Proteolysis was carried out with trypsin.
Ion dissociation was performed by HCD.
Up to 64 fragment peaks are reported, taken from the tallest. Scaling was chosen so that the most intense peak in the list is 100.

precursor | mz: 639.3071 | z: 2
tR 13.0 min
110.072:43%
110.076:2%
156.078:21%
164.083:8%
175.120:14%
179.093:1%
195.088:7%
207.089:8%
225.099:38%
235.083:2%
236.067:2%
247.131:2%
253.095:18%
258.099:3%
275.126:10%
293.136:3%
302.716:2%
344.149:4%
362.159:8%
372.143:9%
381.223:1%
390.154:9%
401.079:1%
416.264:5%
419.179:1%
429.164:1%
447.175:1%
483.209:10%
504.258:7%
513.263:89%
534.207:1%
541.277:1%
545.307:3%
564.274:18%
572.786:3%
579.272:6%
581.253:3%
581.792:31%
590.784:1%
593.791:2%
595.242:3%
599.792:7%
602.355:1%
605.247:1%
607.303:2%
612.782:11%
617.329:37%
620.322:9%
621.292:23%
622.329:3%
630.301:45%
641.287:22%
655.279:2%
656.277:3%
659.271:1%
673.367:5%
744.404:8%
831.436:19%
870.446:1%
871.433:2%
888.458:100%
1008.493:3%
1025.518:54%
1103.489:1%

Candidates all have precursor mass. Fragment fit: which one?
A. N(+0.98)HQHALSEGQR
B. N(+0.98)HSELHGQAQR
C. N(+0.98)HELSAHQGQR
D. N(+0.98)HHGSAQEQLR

The answer is D.

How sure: 0.99
Labelled peaks: 175.120 -> y1 +R, 416.264 -> y3 +QL, 545.307 -> y4 +E, 673.367 -> y5 +Q, 744.404 -> y6 +A, 831.436 -> y7 +S, 888.458 -> y8 +G, 1025.518 -> y9 +H, 513.263 -> y9++, 581.792 -> y10++ +H, 253.095 -> b2 +N(+0.98)H, 390.154 -> b3 +H, 447.175 -> b4 +G, 534.207 -> b5 +S, 605.247 -> b6 +A, 1103.489 -> b10, 870.446 -> y8-H2O, 871.433 -> y8-NH3, 1008.493 -> y9-NH3, 504.258 -> y9-H2O++, 572.786 -> y10-H2O++, 235.083 -> b2-H2O, 236.067 -> b2-NH3, 372.143 -> b3-H2O, 429.164 -> b4-H2O, 225.099 -> a2, 362.159 -> a3, 419.179 -> a4, 630.301 -> p-H2O++, 195.088 -> internal HG, 247.131 -> internal HH-CO, 275.126 -> internal HH, 110.072 -> immonium H